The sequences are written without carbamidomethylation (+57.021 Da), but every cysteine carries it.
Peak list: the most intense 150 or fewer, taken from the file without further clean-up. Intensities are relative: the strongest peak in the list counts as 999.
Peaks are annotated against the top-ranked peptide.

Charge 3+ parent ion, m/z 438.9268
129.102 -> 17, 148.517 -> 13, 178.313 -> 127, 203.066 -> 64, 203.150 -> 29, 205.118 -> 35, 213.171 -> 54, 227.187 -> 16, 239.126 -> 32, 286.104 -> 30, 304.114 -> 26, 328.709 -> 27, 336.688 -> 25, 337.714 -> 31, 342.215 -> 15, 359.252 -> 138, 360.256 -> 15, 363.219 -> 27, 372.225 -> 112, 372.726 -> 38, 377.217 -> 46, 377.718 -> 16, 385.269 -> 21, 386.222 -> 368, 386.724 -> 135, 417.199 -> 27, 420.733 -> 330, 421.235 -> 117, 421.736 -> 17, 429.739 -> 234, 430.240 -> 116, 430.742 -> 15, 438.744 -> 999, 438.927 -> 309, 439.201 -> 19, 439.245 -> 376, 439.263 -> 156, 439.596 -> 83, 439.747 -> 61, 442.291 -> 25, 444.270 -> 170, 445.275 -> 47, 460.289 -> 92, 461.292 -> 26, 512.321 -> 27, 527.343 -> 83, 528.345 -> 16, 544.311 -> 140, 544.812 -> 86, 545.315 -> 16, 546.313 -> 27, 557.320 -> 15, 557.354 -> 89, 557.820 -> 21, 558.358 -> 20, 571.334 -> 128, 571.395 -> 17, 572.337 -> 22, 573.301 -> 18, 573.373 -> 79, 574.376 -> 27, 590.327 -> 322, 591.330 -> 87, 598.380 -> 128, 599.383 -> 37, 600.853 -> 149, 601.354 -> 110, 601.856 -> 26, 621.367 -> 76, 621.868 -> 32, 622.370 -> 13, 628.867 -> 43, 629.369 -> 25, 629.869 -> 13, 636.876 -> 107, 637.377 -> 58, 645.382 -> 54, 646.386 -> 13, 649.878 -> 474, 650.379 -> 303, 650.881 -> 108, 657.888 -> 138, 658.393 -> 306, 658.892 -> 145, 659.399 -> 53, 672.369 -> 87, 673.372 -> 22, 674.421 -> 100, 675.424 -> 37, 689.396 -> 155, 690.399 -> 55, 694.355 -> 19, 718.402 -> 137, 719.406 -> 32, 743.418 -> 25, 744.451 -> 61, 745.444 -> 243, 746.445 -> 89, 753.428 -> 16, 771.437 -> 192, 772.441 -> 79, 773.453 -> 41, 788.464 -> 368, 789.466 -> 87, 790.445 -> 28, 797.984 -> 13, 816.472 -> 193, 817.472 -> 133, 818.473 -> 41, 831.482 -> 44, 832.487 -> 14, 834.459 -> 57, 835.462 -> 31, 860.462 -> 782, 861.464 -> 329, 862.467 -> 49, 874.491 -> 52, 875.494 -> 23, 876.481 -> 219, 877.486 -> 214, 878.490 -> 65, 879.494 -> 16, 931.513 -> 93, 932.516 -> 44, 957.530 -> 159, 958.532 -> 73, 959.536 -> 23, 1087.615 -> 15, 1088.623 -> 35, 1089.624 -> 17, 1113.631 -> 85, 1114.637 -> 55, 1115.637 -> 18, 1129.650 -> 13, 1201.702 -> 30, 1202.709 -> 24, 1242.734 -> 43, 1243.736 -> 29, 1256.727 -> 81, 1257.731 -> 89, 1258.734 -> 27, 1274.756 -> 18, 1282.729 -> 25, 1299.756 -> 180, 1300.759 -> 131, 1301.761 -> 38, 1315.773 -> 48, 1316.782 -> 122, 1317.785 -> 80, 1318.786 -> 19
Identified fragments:
y10: 1129.650
z3 +RIL: 385.269
z4 +G: 442.291
z5 +E: 571.334
z6 +F: 718.402
z9 +APA: 957.530
z10 +R: 1113.631
z10^2: 557.320
z11^2 +K: 621.367
c2 +GK: 203.150
c3 +R: 359.252
c5 +AP: 527.343
c6 +A: 598.380
c7 +F: 745.444
c8 +E: 874.491
c9 +G: 931.513
c10 +R: 1087.615
c10^2: 544.311
c11^2 +I: 600.853
z6+H: 719.406
z7+H: 790.445
z9+H: 958.532
z10+H: 1114.637
z11+H: 1242.734
precursor^3: 438.927
precursor^2: 657.888
c3 13C: 360.256
precursor^3 13C: 439.263
precursor^3 13C2: 439.596
c5 13C: 528.345
c10^2 13C: 544.812
c10^2 13C2: 545.315
z5 13C: 572.337
c6 13C: 599.383
c11^2 13C: 601.354
c11^2 13C2: 601.856
z11^2 13C: 621.868
z11^2 13C2: 622.370
c7 13C: 746.445
c8 13C: 875.494
c9 13C: 932.516
z9+H 13C: 959.536
z10+H 13C: 1115.637
z11+H 13C: 1243.736
Call: GKRAPAFEGRIL
Confidence in the match: 99%
Chemical formula: C59H99N19O15; Mass error: +1.3 ppm; Explained intensity: 23%; Bond coverage: 10 of 11; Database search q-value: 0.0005; Source protein: Polymeric immunoglobulin receptor (PIGR, P01833); Location: 287-298; Measured neutral mass: 1313.759 Da

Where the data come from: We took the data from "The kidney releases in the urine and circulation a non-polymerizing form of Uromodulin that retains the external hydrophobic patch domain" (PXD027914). The material is from Homo sapiens. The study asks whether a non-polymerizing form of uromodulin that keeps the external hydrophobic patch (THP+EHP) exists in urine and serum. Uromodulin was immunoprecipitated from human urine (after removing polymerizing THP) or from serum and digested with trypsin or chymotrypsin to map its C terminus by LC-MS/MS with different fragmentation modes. Sample conditions: method: Orbitrap Fusion Lumos, chymotrypsin digest, EThcD. The proteins had been digested by chymotrypsin. The fragments were produced by EThcD.